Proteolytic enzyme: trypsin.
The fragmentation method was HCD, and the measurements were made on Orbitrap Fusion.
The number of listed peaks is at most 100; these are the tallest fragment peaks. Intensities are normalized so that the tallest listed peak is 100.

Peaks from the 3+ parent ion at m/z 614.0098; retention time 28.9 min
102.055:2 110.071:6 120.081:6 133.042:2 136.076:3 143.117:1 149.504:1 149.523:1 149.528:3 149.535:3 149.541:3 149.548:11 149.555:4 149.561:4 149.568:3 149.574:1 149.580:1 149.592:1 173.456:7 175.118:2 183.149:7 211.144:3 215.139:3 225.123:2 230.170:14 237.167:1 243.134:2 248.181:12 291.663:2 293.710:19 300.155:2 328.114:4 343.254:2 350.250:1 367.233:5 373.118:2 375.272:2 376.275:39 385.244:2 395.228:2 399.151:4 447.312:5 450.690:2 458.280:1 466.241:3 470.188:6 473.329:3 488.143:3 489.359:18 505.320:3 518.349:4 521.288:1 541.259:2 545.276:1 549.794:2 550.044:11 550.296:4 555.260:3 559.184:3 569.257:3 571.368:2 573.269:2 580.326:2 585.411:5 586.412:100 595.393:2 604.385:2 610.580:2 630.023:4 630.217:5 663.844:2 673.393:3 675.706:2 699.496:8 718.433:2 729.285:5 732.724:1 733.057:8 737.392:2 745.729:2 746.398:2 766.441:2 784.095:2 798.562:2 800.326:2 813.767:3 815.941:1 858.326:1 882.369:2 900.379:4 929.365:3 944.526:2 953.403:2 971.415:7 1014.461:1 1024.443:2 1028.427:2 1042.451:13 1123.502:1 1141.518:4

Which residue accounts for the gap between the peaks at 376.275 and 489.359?
The step is 113.084; leucine or isoleucine (L/I) has residue mass 113.084 and matches it.

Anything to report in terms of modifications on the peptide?
Yes, record carbamidomethylation on C5 and a TMT 6/10/11-plex tag on K15.

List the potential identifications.
1) ELGIC(cam)PDDAAVIPIK(tmt), 0.99

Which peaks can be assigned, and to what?
* 376.275 = y1
* 489.359 = y2
* 586.412 = y3
* 293.710 = y3++
* 699.496 = y4
* 350.250 = y4++
* 798.562 = y5
* 243.134 = b2
* 300.155 = b3
* 573.269 = b5
* 900.379 = b8
* 971.415 = b9
* 1042.451 = b10
* 1141.518 = b11
* 225.123 = b2-H2O
* 395.228 = b4-H2O
* 555.260 = b5-H2O
* 882.369 = b8-H2O
* 953.403 = b9-H2O
* 1024.443 = b10-H2O
* 1123.502 = b11-H2O
* 102.055 = a1
* 215.139 = a2
* 545.276 = a5
* 1014.461 = a10
* 183.149 = int. IP-CO
* 211.144 = int. IP
* 328.114 = int. PDD
* 373.118 = int. C(cam)PD
* 399.151 = int. PDDA
* 470.188 = int. PDDAA
* 488.143 = int. C(cam)PDD
* 569.257 = int. PDDAAV
* 133.042 = immonium C(cam)
* 230.170 = whole tag